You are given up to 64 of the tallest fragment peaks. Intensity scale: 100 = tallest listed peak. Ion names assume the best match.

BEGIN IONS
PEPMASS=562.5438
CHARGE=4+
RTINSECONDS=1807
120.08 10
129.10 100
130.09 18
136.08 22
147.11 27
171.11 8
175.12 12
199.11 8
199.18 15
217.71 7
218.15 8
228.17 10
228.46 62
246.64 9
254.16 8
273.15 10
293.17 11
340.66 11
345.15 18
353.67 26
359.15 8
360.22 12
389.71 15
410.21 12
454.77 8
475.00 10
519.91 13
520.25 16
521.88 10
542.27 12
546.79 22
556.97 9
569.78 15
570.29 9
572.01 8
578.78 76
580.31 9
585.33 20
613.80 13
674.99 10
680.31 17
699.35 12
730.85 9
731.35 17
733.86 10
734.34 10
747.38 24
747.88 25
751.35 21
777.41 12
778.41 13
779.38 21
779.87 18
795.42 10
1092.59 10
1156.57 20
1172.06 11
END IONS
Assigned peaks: y1-18 = 129.10, y11(2+) = 578.78, y1 = 147.11, y11-64(2+) = 546.79, b7 = 751.35, y11 = 1156.57, y6 = 585.33, y1-17 = 130.09, b6 = 680.31, y11-18(2+) = 569.78, y4 = 360.22, b13-17(2+) = 699.35, b6(2+) = 340.66, y6(2+) = 293.17, y2 = 218.15
Top hit: INHSNNAIVKPPEM[Oxidation]TPQAAAK (0.90)
Chemical formula: C96H159N29O31S
Precursor error: -0.7 ppm
Intensity explained: 40%
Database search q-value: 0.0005
Residues whose order the peaks leave open: I1-N6, I8-K10, P11-T15, P16-Q17

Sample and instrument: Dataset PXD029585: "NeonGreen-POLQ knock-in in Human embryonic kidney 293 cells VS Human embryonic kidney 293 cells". The sample analysed here came from Homo sapiens. Sample conditions: strain: HEK-293T; material: nuclear extract; extract: mNeonGreen-Trap immunoprecipitation. The protease here was trypsin. Acquired on Orbitrap Exploris 480 with HCD.